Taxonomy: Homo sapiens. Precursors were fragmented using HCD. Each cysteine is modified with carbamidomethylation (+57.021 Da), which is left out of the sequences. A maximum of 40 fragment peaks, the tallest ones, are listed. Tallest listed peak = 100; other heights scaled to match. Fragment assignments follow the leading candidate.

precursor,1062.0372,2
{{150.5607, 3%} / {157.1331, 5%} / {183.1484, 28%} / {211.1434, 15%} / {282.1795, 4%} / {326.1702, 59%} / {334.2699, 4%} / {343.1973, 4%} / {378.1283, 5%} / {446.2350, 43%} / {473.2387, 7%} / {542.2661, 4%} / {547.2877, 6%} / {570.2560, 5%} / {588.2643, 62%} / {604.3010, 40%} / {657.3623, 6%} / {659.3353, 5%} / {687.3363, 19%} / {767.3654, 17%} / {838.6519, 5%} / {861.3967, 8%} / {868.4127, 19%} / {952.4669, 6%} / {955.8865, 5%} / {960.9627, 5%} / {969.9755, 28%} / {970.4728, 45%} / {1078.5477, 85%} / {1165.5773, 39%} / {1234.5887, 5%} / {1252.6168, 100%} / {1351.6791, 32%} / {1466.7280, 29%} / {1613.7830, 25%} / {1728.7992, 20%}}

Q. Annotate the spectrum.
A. 157.13 = a2, 183.15 = IP-CO internal, 211.14 = IP internal, 282.18 = b3, 326.17 = PLD internal, 378.13 = DFD internal, 446.24 = y4, 473.24 = PLDF internal, 547.29 = y5, 588.26 = PLDFD internal, 604.30 = y6, 657.36 = b6, 687.34 = PLDFDV internal, 767.37 = y7, 868.41 = y8, 960.96 = y18-H2O^2, 969.98 = y18^2, 970.47 = y18^2 M+1, 1078.55 = y10, 1165.58 = y11, 1234.59 = y12-H2O, 1252.62 = y12, 1351.68 = y13, 1466.73 = y14, 1613.78 = y15, 1728.80 = y16

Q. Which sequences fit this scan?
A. AIPLDFDVSSPLTYGTPSSR
Assignment confidence: very high, 99%